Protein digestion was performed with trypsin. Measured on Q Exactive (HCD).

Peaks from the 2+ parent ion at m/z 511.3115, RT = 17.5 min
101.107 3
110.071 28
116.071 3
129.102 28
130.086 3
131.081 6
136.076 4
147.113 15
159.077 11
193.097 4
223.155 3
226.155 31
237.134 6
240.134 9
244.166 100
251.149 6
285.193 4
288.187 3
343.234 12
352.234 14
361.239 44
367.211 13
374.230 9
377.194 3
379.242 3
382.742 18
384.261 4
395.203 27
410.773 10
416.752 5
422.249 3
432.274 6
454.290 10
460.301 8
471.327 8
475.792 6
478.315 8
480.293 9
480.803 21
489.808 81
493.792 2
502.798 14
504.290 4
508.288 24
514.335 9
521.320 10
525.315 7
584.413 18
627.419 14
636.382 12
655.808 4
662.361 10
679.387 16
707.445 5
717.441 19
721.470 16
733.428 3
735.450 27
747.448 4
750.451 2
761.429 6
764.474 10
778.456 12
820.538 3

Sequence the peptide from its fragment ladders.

Precursor record: m/z 511.3115 | charge 2+ | neutral mass 1020.608 Da.

In the y series, reading runs from the C-terminus and begins at water plus a proton (19.018):
y1 147.113: +128.095 = K
y2 244.166: +97.053 = P
y3 343.234: +99.068 = V
y4 514.335: +171.101 = K(+43.01)
y5 627.419: +113.084 = L/I
y6 764.474: +137.055 = H
From the final y ion to the whole peptide (MH+): 257.14 = a gap that fits E + K, or R + T (order open)

Series: b; read from: N-terminus; start: a proton (1.007):
b2 159.077: +158.070 = a gap that fits A + S, or G + T (order open)
b4 395.203: +236.126 = a gap that fits H + V (order open)
b5 508.288: +113.085 = L/I
b6 679.387: +171.099 = K(+43.01)
b7 778.456: +99.069 = V
Mass difference, last b ion to MH+ minus H2O: 225.15 = a gap that fits K + P (order open)

The complement of y 764.474 lies 99.07 from b 159.077: V

Result: {158.070}VHLK(+43.01)VPK, incomplete where a mass is shown. Leu and Ile weigh the same, so both are written L.

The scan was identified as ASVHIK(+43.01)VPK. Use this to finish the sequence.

AS accounts for the 158.070 gap (calc. 158.069).
The peptide's calculated mass is 1020.608 Da.

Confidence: probable
Fragment annotation:
mz,ion
101.107,K immonium
110.071,H immonium
129.102,y1-H2O
130.086,y1-NH3
131.081,a2
147.113,y1
159.077,b2
223.155,int(HI-CO)
226.155,y2-H2O
237.134,int(VH)
240.134,b3-H2O
244.166,y2
251.149,int(HI)
285.193,int(IK(+43.01))
343.234,y3
367.211,a4
374.230,y6-NH3++
377.194,b4-H2O
382.742,y6++
384.261,int(IK(+43.01)V)
395.203,b4
422.249,int(HIK(+43.01))
432.274,y7++
475.792,y8++
480.293,a5
502.798,parent-NH3++
508.288,b5
514.335,y4
521.320,int(VHIK(+43.01))
627.419,y5
662.361,b6-NH3
679.387,b6
747.448,y6-NH3
761.429,b7-NH3
764.474,y6
778.456,b7